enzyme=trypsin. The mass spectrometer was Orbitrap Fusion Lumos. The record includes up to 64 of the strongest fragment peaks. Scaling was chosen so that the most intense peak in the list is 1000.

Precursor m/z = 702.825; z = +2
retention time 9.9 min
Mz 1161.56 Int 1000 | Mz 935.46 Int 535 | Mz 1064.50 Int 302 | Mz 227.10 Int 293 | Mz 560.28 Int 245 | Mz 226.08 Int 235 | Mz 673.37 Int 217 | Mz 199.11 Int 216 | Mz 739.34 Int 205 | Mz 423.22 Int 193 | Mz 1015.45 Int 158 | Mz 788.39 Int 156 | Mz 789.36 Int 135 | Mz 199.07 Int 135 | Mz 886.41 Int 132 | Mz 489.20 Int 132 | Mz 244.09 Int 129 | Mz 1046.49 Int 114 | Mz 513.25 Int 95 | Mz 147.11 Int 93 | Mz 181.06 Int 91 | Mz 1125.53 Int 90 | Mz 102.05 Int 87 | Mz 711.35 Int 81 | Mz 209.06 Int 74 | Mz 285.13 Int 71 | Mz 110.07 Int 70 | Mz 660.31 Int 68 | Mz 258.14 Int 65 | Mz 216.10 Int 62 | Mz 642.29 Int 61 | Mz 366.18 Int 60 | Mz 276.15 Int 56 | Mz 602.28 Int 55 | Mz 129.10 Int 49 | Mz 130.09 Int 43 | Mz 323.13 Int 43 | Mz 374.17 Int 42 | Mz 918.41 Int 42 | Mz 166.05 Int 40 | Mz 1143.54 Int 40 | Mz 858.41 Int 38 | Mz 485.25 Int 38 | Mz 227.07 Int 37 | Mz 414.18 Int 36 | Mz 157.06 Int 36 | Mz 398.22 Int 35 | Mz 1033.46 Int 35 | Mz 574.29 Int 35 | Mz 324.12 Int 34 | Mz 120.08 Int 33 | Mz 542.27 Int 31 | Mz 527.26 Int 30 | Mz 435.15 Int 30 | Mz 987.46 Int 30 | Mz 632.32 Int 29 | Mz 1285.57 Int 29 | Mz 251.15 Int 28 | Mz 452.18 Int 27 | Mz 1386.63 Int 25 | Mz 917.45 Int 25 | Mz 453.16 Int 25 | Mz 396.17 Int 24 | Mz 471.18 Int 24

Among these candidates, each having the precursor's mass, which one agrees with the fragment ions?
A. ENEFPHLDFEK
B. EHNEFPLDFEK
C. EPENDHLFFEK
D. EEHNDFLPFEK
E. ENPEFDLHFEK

ENPEFDLHFEK, listed as E. Looking at matched b and y ions, we get 6 for A, 3 for B, 5 for C, 3 for D and 10 for E.

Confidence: firm, 99%
Assignments:
102.05	a1+
110.07	immonium H
120.08	immonium F
129.10	y1-H2O+
130.09	y1-NH3+
147.11	y1+
199.11	internal PE-CO
216.10	a2+
226.08	b2-H2O+
227.07	b2-NH3+
227.10	internal PE
244.09	b2+
251.15	internal LH
258.14	y2-H2O+
276.15	y2+
285.13	internal HF
323.13	b3-H2O+
324.12	b3-NH3+
366.18	internal DLH
396.17	internal HFE-H2O
398.22	internal LHF
414.18	internal HFE
423.22	y3+
452.18	b4-H2O+
453.16	b4-NH3+
489.20	internal PEFD
513.25	internal FDLH
527.26	internal LHFE
542.27	y4-H2O+
560.28	y4+
602.28	internal PEFDL
673.37	y5+
739.34	internal PEFDLH
788.39	y6+
917.45	y7-H2O+
935.46	y7+
1046.49	y8-H2O+
1064.50	y8+
1143.54	y9-H2O+
1161.56	y9+